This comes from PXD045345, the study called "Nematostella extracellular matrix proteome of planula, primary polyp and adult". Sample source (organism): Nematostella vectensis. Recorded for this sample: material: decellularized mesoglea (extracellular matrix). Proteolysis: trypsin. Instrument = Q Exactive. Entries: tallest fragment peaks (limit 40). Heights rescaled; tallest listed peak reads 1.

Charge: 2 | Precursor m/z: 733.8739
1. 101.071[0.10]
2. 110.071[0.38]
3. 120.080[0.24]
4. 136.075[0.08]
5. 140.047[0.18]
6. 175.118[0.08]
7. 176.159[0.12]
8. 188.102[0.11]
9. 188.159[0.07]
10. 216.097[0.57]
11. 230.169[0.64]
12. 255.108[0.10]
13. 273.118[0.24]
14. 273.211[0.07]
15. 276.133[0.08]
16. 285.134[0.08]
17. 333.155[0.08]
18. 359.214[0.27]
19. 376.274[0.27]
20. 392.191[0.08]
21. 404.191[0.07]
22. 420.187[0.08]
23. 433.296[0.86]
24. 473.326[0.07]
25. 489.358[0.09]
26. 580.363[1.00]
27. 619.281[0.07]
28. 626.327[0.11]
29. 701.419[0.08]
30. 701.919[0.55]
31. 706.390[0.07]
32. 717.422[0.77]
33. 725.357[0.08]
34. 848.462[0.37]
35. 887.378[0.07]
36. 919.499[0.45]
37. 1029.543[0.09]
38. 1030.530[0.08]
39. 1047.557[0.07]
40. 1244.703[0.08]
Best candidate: NTGFQAMHFGK(tmt)
How sure: confident
Could also be: nothing close
Mods: a TMT 6/10/11-plex tag on K11
Monoisotopic mass: 1465.7339 Da
Mass error: -0.5 ppm
Bond coverage: 9 of 10
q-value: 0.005
Protein match: deoxyhypusine synthase (NEMVEDRAFT_v1g172583, A7SNR4)
Position in protein: 50-60
Precursor neutral mass: 1465.733 Da
Residues the ladder does not order: N1-T2
Explained peaks: [(101.071, "imm Q"), (110.071, "imm H"), (120.080, "imm F"), (188.102, "a2"), (216.097, "b2"), (230.169, "tag ion"), (255.108, "b3-H2O"), (273.118, "b3"), (276.133, "int FQ"), (285.134, "int HF"), (333.155, "int GFQ"), (376.274, "y1"), (392.191, "a4"), (404.191, "int GFQA"), (420.187, "b4"), (433.296, "y2"), (580.363, "y3"), (619.281, "b6"), (626.327, "y9 2+"), (717.422, "y4"), (725.357, "parent-NH3 2+"), (848.462, "y5"), (887.378, "b8"), (919.499, "y6"), (1030.530, "y7-NH3"), (1047.557, "y7")]